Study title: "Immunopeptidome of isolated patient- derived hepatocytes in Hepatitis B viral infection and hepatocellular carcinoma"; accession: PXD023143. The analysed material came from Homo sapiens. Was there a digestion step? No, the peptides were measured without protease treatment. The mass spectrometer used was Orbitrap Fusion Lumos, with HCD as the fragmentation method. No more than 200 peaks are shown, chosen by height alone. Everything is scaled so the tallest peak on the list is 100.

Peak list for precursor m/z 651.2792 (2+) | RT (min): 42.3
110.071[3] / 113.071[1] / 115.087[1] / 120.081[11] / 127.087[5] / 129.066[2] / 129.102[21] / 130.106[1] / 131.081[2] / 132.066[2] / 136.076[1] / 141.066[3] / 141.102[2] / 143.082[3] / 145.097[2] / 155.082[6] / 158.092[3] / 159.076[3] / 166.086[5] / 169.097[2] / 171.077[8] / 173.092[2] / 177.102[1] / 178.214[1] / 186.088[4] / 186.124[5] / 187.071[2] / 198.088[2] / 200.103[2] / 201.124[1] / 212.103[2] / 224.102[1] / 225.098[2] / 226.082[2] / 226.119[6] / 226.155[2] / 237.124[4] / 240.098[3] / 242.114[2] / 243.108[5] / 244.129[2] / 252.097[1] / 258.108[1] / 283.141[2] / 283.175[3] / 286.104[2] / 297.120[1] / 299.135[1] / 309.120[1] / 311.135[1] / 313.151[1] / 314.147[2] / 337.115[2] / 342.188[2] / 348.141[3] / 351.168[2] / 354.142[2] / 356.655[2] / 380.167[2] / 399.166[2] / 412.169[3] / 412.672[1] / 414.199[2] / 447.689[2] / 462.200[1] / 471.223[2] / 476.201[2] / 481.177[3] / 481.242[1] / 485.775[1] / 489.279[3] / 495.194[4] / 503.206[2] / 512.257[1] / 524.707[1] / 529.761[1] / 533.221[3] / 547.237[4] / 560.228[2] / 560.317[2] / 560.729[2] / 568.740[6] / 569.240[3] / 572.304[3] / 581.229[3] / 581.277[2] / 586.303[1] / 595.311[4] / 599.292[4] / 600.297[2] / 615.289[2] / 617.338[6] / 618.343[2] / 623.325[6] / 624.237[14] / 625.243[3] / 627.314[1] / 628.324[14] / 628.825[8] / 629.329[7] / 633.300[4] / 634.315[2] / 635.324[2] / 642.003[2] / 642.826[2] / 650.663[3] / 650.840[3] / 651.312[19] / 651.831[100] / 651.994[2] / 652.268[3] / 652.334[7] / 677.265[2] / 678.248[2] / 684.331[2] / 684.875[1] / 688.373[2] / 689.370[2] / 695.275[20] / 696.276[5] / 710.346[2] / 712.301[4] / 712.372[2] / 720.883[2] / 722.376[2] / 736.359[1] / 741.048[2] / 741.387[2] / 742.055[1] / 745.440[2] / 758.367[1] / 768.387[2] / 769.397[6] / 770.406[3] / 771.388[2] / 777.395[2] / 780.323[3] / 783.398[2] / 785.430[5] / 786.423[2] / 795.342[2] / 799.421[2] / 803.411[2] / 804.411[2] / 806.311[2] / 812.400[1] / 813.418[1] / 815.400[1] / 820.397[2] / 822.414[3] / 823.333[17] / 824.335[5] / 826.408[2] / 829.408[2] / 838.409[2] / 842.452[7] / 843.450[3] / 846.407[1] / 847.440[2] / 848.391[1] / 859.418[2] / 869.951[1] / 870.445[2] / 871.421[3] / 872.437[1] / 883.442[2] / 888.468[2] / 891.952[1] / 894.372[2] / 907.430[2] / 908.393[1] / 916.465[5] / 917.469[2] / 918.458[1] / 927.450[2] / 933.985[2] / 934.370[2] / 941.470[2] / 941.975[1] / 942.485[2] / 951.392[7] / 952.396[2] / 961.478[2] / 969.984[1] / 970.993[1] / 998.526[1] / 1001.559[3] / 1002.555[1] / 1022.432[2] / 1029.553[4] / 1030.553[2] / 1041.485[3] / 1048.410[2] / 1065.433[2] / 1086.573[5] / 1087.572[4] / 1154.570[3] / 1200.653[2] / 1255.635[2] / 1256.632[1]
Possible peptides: {"DAATCFVDAGNAF": "fairly high, 90%"}
Explained intensity: 10%; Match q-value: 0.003; Source protein: Alpha-soluble NSF attachment protein (NAPA, P54920); Organism: Homo sapiens; Residues whose order the peaks leave open: D1-A2, T4-D8
Interpreted peaks: imm. F at 120.081, a2 at 159.076, y1 at 166.086, b2 at 187.071, y2 at 237.124, b3-H2O at 240.098, b3 at 258.108, y3 at 351.168, y5-NH3 at 462.200, b8 at 823.333, b8 isotope at 824.335, b9 at 894.372, b10 at 951.392, b10 isotope at 952.396, b11-NH3 at 1048.410, b11 at 1065.433